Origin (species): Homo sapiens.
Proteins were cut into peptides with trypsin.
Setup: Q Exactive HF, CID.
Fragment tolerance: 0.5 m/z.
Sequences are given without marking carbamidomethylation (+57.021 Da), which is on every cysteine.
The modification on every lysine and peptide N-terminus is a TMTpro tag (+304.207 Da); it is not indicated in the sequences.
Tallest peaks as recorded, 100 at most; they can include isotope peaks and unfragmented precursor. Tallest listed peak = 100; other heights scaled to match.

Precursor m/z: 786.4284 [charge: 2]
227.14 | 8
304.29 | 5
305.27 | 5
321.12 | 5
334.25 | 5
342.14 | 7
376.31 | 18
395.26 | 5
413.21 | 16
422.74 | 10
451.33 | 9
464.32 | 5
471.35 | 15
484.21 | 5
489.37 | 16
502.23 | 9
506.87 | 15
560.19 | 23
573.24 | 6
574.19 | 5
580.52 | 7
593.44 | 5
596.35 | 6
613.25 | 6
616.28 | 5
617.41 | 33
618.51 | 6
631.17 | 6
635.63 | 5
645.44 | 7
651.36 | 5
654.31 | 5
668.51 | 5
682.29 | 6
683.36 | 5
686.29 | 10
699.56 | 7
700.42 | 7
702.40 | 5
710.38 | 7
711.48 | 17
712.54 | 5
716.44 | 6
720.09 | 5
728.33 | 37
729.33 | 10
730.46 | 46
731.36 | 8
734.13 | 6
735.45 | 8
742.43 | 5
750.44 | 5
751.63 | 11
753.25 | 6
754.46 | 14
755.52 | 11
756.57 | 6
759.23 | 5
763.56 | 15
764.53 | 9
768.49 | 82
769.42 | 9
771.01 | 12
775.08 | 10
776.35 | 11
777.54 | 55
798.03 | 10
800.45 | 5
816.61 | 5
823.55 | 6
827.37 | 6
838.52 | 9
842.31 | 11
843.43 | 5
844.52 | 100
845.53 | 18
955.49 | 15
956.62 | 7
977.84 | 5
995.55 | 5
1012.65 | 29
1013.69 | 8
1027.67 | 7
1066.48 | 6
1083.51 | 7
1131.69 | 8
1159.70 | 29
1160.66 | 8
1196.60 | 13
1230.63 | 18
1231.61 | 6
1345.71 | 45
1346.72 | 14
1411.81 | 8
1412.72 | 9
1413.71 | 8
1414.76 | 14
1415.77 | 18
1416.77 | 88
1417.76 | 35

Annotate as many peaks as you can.
mz,ion
227.14,y2 +AH
342.14,y3 +D
413.21,y4 +A
560.19,y5 +F
728.33,y7 +PA
842.31,y8 +N
955.49,y9 +I
1083.51,y10 +Q
1196.60,y11 +I
376.31,b1 +A
489.37,b2 +I
617.41,b3 +Q
730.46,b4 +I
844.52,b5 +N
1012.65,b7 +PA
1159.70,b8 +F
1230.63,b9 +A
1345.71,b10 +D
1416.77,b11 +A
395.26,y4-H2O
613.25,y6-H2O
710.38,y7-H2O
1066.48,y10-NH3
471.35,b2-H2O
995.55,b7-NH3
702.40,a4
816.61,a5
1131.69,a8
777.54,precursor-H2O^2
618.51,b3+i
729.33,y7+i
731.36,b4+i
843.43,y8+i
845.53,b5+i
956.62,y9+i
1013.69,b7+i
1160.66,b8+i
1231.61,b9+i
1346.72,b10+i
1417.76,b11+i

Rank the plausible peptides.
{"AIQINPAFADAH": "99%"}

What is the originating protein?
UDP-N-acetylglucosamine--peptide N-acetylglucosaminyltransferase 110 kDa subunit (OGT, O15294), residues 421 to 432.

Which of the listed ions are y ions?
y2, y3, y4, y5, y7, y8, y9, y10 and y11.

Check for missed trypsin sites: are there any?
No, none.